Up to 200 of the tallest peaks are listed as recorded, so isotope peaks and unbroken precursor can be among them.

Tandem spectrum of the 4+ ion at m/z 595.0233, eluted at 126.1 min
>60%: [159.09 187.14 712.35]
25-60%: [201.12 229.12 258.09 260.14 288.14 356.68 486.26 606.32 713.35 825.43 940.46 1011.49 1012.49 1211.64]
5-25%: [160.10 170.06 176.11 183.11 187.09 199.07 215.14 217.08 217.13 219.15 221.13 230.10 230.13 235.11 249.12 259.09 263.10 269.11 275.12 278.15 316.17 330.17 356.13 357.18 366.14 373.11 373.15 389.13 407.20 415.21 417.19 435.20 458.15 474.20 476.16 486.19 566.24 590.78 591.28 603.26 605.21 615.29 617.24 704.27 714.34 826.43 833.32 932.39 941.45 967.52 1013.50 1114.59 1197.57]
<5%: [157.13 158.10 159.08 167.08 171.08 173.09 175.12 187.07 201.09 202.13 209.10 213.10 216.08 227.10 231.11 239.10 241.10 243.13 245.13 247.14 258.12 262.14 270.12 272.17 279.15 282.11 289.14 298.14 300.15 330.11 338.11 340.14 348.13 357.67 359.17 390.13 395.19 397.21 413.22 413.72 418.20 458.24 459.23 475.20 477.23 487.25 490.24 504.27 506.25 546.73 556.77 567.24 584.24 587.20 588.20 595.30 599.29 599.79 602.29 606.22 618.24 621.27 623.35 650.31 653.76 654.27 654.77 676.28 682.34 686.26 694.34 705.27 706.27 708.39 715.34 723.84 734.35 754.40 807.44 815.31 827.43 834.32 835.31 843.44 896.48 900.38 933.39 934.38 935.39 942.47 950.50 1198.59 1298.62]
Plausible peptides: {"LDPC(cam)MSEVFTWADLPEAHMK": "99%"}
Modifications: carbamidomethylation on C4
Chemical formula: C105H157N25O32S3
Matched intensity: 65%
Species: Ruegeria pomeroyi
Precursor neutral mass: 2376.064 Da
Order not shown by the fragments: L1-D2, P3-M5, E16-A17, M19-K20
Fragment assignments:
mz,ion
159.09,immonium W
160.10,immonium W isotope
173.09,int. EA-CO
187.07,int. AD
199.07,int. SE-H2O
201.09,int. EA
201.12,a2
202.13,a2 isotope
209.10,int. AH
217.08,int. SE
219.15,int. VF-CO
221.13,int. FT-CO
227.10,int. PE
229.12,b2
230.10,int. PC(cam)-CO
231.11,int. FT-H2O
247.14,int. VF
249.12,int. FT
258.09,int. PC(cam)
259.09,int. PC(cam) isotope
260.14,int. TW-CO
269.11,int. HM
270.12,int. TW-H2O
278.15,y2
279.15,y2 isotope
288.14,int. TW
289.14,int. TW isotope
300.15,int. ADL
340.14,int. AHM
356.68,y6(2+)
357.18,y6(2+) isotope
357.67,y6(2+) 2nd isotope
359.17,int. TWA
373.15,int. WAD
389.13,int. PC(cam)M
390.13,int. PC(cam)M isotope
397.21,int. ADLP
413.22,y7(2+)
413.72,y7(2+) isotope
415.21,y3
417.19,int. FTW-H2O
435.20,int. FTW
474.20,int. TWAD
475.20,int. TWAD isotope
476.16,int. PC(cam)MS
477.23,int. EVFT
506.25,y9(2+)
566.24,int. PEAHM
567.24,int. PEAHM isotope
590.78,y10-NH3(2+)
591.28,y10-NH3(2+) isotope
599.29,y10(2+)
599.79,y10(2+) isotope
605.21,int. PC(cam)MSE
615.29,y5
617.24,b5
676.28,a6
686.26,b6-H2O
694.34,y6-H2O
704.27,b6
712.35,y6
713.35,y6 isotope
714.34,y12-H2O(2+)
815.31,b7-H2O
825.43,y7
826.43,y7 isotope
827.43,y7 2nd isotope
833.32,b7
834.32,b7 isotope
932.39,b8
933.39,b8 isotope
940.46,y8
941.45,y8 isotope
1011.49,y9
1012.49,y9 isotope
1013.50,y9 2nd isotope
1197.57,y10
1298.62,y11

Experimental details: The study's record names Alteromonas macleodii and Ruegeria pomeroyi DSS-3. Sample conditions: strain: DSS-3; material: cells; medium: acetate. Peptides were produced with trypsin as the protease. MS/MS acquired on Orbitrap Fusion.